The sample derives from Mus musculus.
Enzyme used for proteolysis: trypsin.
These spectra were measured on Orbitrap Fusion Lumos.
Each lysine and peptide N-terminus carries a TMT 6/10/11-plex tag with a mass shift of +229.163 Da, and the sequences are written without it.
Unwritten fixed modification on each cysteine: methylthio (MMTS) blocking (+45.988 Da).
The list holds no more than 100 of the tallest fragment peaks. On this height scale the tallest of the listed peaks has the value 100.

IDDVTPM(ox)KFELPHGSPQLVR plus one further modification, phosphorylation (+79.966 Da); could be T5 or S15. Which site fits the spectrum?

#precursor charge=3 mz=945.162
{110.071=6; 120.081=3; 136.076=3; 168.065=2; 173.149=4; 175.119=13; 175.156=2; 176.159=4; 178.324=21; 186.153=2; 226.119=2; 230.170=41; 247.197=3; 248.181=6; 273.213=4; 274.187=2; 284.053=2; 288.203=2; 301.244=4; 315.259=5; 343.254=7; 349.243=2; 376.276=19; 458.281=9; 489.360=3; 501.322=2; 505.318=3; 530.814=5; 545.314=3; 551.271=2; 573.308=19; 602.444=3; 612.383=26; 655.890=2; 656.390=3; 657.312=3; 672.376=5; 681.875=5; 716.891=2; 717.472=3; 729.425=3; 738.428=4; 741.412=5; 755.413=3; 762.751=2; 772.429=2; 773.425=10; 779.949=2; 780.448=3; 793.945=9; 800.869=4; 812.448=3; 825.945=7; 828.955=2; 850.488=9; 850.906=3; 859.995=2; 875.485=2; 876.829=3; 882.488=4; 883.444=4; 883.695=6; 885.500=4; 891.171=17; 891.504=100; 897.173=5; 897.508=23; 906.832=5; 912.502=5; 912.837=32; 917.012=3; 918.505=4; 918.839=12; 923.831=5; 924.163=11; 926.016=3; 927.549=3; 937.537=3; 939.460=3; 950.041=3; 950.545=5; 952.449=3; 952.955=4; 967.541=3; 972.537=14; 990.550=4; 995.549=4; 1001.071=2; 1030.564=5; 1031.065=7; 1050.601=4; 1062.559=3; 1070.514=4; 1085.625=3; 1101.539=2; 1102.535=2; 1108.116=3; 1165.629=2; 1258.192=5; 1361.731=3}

S15 bears the modification, and the peptide is IDDVTPM(ox)KFELPHGS(ph)PQLVR. The ions b5 at 773.425, b10(2+) at 825.945 and b11(2+) at 882.488 fit S15 and not T5.

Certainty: 0.99
Peak assignments:
  110.071 immonium H
  120.081 immonium F
  175.119 y1
  230.170 intact tag
  274.187 y2
  315.259 a1
  343.254 b1
  458.281 b2
  545.314 a3
  573.308 b3
  612.383 y5
  672.376 b4
  738.428 y7-H3PO4
  755.413 b5-H2O
  773.425 b5
  825.945 b10(2+)
  859.995 y13-H3PO4(2+)
  875.485 y8-H3PO4
  882.488 b11(2+)
  912.502 precursor-H3PO4(3+)
  923.831 precursor-CH4SO(3+)
  924.163 precursor-CH4SO(3+) isotope
  972.537 y9-H3PO4
  1062.559 b15-H3PO4(2+)
  1070.514 y9
  1085.625 y10-H3PO4
  1361.731 y12-H3PO4